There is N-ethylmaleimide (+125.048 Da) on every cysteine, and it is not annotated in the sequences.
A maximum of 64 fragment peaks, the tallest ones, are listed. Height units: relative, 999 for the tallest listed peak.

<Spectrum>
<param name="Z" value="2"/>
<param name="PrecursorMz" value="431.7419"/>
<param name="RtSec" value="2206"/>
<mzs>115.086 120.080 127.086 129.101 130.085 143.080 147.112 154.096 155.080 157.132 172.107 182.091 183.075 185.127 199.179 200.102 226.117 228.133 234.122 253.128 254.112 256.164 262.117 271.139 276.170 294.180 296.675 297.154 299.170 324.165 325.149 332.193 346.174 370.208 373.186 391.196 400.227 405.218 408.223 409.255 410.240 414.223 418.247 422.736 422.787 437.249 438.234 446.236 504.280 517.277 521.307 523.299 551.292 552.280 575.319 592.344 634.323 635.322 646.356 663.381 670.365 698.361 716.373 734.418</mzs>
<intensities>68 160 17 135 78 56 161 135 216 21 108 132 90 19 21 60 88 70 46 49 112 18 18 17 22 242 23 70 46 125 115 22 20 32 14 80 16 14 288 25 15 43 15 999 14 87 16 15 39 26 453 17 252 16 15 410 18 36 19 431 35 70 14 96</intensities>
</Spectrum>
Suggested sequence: QAAALNFK
ID confidence: 99%
Mods: none; Molecular formula: C39H63N11O11; Calculated mass: 861.4709 Da; Backbone bonds with an ion: 7 of 7; Neutral mass: 861.469 Da; Order not fixed by the main ion series: none
Annotation: internal-AA-CO = 115.086 | Imm-F = 120.080 | y1-H2O = 129.101 | y1-NH3 = 130.085 | internal-AA = 143.080 | y1 = 147.112 | internal-AL-CO = 157.132 | a2 = 172.107 | b2-H2O = 182.091 | b2-NH3 = 183.075 | internal-AL = 185.127 | b2 = 200.102 | internal-LN = 228.133 | internal-NF-CO = 234.122 | b3-H2O = 253.128 | b3-NH3 = 254.112 | internal-AAL = 256.164 | internal-NF = 262.117 | b3 = 271.139 | y2-H2O = 276.170 | y2 = 294.180 | y5++ = 296.675 | internal-ALN = 299.170 | b4-H2O = 324.165 | b4-NH3 = 325.149 | y6++ = 332.193 | internal-AALN = 370.208 | y3-NH3 = 391.196 | y3 = 408.223 | precursor-H2O++ = 422.736 | b5-H2O = 437.249 | b5-NH3 = 438.234 | internal-ALNF = 446.236 | y4-NH3 = 504.280 | y4 = 521.307 | b6-H2O = 551.292 | b6-NH3 = 552.280 | y5-NH3 = 575.319 | y5 = 592.344 | y6-NH3 = 646.356 | y6 = 663.381 | b7-H2O = 698.361 | b7 = 716.373 | y7 = 734.418

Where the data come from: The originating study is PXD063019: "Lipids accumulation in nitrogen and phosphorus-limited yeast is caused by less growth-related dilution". Organisms in this study: Yarrowia lipolytica and Rhodotorula toruloides. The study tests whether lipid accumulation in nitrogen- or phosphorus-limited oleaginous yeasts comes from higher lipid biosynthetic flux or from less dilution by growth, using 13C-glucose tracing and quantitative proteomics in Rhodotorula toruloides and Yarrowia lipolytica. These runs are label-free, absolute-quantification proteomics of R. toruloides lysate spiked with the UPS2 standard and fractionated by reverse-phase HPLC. Conditions of this sample: strain: IFO0880; material: cells; method: label-free data-dependent acquisition, Orbitrap Fusion Lumos. The protease here was trypsin. The technique used to fragment the peptides was HCD.